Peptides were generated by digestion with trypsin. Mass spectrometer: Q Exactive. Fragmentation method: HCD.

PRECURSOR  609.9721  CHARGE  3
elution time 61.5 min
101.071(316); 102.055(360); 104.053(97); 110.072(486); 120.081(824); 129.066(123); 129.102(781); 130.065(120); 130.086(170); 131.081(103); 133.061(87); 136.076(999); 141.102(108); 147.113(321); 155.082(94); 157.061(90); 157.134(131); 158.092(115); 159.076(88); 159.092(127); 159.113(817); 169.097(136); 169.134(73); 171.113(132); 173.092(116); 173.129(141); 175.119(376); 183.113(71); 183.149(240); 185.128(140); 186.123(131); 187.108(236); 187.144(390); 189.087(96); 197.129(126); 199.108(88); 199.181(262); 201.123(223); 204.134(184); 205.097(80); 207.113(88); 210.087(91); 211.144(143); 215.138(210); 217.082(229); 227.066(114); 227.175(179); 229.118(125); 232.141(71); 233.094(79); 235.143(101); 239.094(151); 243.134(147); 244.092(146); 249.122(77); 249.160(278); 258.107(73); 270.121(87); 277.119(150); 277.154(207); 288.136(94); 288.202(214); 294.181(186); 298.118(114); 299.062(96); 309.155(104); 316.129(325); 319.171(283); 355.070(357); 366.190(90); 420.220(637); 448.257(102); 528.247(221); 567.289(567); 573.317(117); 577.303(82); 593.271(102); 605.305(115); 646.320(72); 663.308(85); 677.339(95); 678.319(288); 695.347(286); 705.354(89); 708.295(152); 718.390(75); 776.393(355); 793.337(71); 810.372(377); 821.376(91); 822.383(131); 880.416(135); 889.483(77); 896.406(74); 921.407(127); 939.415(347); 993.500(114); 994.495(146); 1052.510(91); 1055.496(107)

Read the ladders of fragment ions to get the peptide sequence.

The precursor has m/z 609.9721 and charge 3+, which gives a neutral mass of 1826.894 Da.

y series, read from the C-terminus, starting from water plus a proton (19.018):
y1 175.119: +156.101 = R
y2 232.141: +57.022 = G
y3 319.171: +87.030 = S
y4 420.220: +101.049 = T
y5 567.289: +147.069 = F
y6 695.347: +128.058 = Q
y7 810.372: +115.025 = D
y8 939.415: +129.043 = E
y9 1052.510: +113.095 = L/I
Last y ion to MH+: 775.39 = an unresolved gap

For the b series, read from the N-terminus and start from a proton (1.007):
b? 448.257: +447.250 = an unresolved gap
b? 577.303: +129.046 = E
b? 705.354: +128.051 = Q
b? 776.393: +71.039 = A
b? 889.483: +113.090 = L/I

Putting the steps together: [447.250]EQALEDQFTSGR. This is not a full sequence. Leu and Ile weigh the same, so both are written L.

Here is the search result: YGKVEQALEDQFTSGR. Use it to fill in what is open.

447.250 Da is YGKV, whose residues add up to 447.248.
The whole peptide comes to 1826.880 Da, against 1826.894 measured.

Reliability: 90%
Matched peaks:
y(1): 175.119
y(2): 232.141
y(3): 319.171
y(4): 420.220
y(5): 567.289
y(6): 695.347
y(7): 810.372
y(8): 939.415
y(9): 1052.510
b(4): 448.257
b(5): 577.303
b(6): 705.354
b(7): 776.393
b(8): 889.483
y(1)-NH3: 158.092
y(6)-H2O: 677.339
y(6)-NH3: 678.319
y(7)-NH3: 793.337
y(8)-H2O: 921.407
imm. Q: 101.071
imm. E: 102.055
imm. F: 120.081
imm. Y: 136.076